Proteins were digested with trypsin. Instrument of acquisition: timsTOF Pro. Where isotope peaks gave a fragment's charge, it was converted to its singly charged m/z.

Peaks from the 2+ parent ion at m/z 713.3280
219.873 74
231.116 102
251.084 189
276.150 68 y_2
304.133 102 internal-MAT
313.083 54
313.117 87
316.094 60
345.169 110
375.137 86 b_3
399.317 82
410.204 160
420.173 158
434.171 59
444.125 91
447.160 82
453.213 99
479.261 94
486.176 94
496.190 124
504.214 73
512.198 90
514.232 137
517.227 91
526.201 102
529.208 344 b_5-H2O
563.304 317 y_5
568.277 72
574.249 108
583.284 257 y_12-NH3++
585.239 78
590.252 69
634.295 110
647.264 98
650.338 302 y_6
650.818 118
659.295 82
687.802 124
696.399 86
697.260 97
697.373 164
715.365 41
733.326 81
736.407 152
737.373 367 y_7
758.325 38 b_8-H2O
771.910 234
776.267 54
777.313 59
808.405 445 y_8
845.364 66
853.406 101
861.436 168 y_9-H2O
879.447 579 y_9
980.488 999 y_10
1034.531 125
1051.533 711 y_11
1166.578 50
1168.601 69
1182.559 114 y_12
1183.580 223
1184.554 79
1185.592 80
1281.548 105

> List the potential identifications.
- NEMATAASSSSLEK (prob. 99%)

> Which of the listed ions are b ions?
b3.

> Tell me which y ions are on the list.
y2, y5, y6, y7, y8, y9, y10, y11 and y12.

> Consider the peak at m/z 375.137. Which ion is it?
It is b_3 at m/z 375.137: the first 3 residues (NEM), charge 1+.